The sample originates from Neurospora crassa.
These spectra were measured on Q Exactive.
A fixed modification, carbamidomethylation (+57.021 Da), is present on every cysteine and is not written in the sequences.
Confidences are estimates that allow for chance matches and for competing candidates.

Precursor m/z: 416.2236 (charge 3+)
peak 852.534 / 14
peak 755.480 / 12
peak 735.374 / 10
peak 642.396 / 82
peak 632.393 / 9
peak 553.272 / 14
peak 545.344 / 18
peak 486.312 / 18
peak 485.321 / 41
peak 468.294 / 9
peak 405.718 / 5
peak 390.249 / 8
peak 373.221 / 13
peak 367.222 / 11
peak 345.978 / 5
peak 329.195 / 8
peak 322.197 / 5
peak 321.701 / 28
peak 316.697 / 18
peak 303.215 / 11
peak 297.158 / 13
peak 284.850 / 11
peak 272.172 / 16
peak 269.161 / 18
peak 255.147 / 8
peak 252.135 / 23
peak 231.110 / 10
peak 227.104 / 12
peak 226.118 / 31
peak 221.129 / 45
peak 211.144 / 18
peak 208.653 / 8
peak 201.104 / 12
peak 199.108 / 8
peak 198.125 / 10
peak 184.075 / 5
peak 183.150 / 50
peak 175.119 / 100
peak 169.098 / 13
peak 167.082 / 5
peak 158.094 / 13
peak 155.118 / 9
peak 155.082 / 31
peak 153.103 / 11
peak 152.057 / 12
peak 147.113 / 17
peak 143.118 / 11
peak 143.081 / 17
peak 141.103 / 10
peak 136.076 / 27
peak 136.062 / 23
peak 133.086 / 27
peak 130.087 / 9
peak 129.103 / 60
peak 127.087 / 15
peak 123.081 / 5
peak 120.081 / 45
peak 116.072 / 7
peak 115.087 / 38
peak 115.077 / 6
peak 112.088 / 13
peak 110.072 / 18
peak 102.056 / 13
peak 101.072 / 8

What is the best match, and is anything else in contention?
  AAT[+79.9663]APLPELKR (prob. 0.99)

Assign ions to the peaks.
y_1 = 175.12, y_2 = 303.22, y_3(2+) = 208.65, y_4 = 545.34, y_5 = 642.40, y_5(2+) = 321.70, y_6 = 755.48, y_7 = 852.53, b_2 = 143.08, y_1-17 = 158.09, b_3-98 = 226.12, b_4-98 = 297.16, a_2 = 115.09, imm. E = 102.06, imm. R-17 = 112.09, y_5(2+) isotope = 322.20

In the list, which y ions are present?
y1, y2, y3, y4, y5, y6 and y7.

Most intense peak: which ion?
The peak at m/z 175.119 is y_1: the last residue (R), charge 1+.

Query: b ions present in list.
b2.

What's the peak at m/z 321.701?
m/z 321.701: y_5(2+), the last 5 residues (PELKR), charge 2+.